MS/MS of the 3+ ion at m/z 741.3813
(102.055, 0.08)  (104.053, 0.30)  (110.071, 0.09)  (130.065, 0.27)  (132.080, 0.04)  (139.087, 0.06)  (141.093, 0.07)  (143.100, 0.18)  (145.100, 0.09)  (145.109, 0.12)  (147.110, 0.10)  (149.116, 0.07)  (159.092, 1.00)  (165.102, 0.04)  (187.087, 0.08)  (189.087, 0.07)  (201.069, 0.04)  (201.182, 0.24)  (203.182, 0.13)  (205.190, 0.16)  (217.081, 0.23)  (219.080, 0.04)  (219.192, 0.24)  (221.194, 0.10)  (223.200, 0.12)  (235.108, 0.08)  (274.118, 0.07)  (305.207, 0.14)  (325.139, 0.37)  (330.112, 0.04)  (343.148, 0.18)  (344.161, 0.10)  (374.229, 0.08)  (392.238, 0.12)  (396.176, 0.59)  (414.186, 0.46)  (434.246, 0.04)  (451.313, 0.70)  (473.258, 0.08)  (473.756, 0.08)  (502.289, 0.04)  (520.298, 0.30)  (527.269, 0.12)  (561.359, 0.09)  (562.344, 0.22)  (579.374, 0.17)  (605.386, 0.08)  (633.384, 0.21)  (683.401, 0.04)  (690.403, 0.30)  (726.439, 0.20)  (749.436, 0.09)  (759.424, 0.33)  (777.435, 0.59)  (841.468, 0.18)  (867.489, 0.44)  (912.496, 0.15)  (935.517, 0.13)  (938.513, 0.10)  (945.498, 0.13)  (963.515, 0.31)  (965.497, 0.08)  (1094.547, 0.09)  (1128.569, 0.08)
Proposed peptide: [iTRAQ8plex]-SQLGSWMSEADFQK[iTRAQ8plex], 99%
PTMs: an iTRAQ 8-plex tag on the N-terminus and an iTRAQ 8-plex tag on K14 | Formula: C84[13C]14H152N24[15N]2O30S | Calculated monoisotopic mass: 2221.1299 Da | Intensity explained: 56% | Order taken from the database: S8-E9
Labelled peaks: 159.092 = W immonium | 451.313 = y1 | 777.435 = b5 | 759.424 = b5-H2O | 963.515 = b6 | 520.298 = b2 | 104.053 = M immonium | 690.403 = b4 | 217.081 = internal-SE | 562.344 = y2-NH3 | 633.384 = b3 | 726.439 = y3 | 841.468 = y4 | 579.374 = y2 | 912.496 = y5 | 305.207 = whole tag | 945.498 = b6-H2O | 935.517 = a6 | 392.238 = b1 | 1094.547 = b7 | 561.359 = y2-H2O | 749.436 = a5 | 1128.569 = y7 | 605.386 = a3 | 102.055 = E immonium | 274.118 = internal-SW | 189.087 = internal-SE-CO | 502.289 = b2-H2O | 219.080 = internal-MS | 201.069 = internal-MS-H2O

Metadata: The digesting enzyme was trypsin. Mass spectrometer used: Q Exactive.